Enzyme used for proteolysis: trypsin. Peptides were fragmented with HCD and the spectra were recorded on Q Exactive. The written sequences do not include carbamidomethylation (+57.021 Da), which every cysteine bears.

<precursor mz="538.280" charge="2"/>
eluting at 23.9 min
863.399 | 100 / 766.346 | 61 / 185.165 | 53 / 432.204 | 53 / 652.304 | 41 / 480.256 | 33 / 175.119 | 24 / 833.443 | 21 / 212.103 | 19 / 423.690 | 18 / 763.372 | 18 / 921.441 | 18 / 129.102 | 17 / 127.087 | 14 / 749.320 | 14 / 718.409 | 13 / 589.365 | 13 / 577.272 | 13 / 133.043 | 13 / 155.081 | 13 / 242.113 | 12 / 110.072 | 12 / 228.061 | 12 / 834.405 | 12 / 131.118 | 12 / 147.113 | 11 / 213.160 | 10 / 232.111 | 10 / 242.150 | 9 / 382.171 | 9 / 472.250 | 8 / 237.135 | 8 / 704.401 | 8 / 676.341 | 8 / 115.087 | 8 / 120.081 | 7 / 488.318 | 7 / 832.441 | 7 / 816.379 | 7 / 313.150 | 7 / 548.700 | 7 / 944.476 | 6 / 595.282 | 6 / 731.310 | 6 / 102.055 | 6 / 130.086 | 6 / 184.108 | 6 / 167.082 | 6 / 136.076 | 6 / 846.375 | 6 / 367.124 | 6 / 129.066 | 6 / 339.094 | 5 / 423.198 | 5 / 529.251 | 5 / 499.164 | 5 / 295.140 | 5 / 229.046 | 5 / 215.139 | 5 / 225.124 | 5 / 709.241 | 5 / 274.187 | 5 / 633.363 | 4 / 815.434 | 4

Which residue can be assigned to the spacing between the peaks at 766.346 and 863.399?
They sit 97.053 apart, and that matches proline (P) (residue mass 97.053).

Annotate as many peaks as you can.
120.081 (immonium F), 175.119 (y_1), 184.108 (int PN-28), 185.165 (a_2), 212.103 (int PN), 213.160 (b_2), 423.198 (y_8-18^2+), 423.690 (y_8-17^2+), 432.204 (y_8^2+), 480.256 (y_4), 577.272 (y_5-18), 595.282 (y_5), 652.304 (y_6), 749.320 (y_7-17), 766.346 (y_7), 846.375 (y_8-17), 863.399 (y_8)

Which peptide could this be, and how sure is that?
VIPNGDGTFR
Conf.: almost certain

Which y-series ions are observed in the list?
y1, y4, y5, y6, y7 and y8.

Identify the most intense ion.
m/z 863.399 = y_8; the last 8 residues (PNGDGTFR), charge 1+.